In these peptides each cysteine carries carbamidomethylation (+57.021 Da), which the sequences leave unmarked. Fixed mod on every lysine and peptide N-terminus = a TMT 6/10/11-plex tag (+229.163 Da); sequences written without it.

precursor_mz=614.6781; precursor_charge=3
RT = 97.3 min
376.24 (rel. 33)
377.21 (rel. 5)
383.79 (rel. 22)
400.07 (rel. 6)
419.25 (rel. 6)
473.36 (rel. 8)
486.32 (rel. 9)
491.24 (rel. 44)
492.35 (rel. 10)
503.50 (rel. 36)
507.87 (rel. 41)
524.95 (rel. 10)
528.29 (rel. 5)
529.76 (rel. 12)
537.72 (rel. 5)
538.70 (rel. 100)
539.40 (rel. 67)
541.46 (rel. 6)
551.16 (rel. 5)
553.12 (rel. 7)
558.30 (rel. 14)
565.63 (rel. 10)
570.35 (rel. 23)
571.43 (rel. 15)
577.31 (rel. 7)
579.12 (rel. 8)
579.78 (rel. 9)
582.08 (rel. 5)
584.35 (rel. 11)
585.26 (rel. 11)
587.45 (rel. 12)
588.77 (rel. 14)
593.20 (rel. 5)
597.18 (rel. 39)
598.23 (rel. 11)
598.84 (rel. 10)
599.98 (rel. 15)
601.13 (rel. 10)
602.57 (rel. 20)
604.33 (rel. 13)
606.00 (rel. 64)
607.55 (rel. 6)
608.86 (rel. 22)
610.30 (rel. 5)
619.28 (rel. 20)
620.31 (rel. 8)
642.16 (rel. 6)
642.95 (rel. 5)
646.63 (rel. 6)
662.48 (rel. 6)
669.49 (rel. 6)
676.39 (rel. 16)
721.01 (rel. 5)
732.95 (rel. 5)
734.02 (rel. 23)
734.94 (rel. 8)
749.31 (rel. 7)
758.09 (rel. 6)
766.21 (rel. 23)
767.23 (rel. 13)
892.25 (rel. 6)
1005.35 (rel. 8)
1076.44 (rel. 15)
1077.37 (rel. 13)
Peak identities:
| m/z | ion |
|---|---|
| 376.24 | y1+ |
| 377.21 | y1+ iso1 |
| 383.79 | y4++ |
| 419.25 | y5++ |
| 491.24 | y2+ |
| 492.35 | y2+ iso1 |
| 503.50 | b6++ |
| 529.76 | b7-H2O++ |
| 538.70 | b7++ |
| 577.31 | b3+ |
| 608.86 | p-H2O+++ |
| 619.28 | y3+ |
| 620.31 | y3+ iso1 |
| 676.39 | b9++ |
| 734.02 | b10++ |
| 749.31 | y4-NH3+ |
| 1076.44 | b7+ |
| 1077.37 | b7+ iso1 |
Suggested sequence: LYAWELAFQDK
Probability: 0.99
Precursor error: -0.2 ppm
Matched intensity: 40%
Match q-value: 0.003
Protein: Multidrug resistance-associated protein 1 (Abcc1, O35379)
Protein positions: 518-528
Observed mass: 1841.012 Da
Order not shown by the fragments: L1-A3, W4-L6

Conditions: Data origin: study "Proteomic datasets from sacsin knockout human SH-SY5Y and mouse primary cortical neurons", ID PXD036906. The sample analysed here came from Mus musculus. Protease: trypsin. Tandem mass spectra were obtained by CID. Fragment tolerance: 0.5 m/z.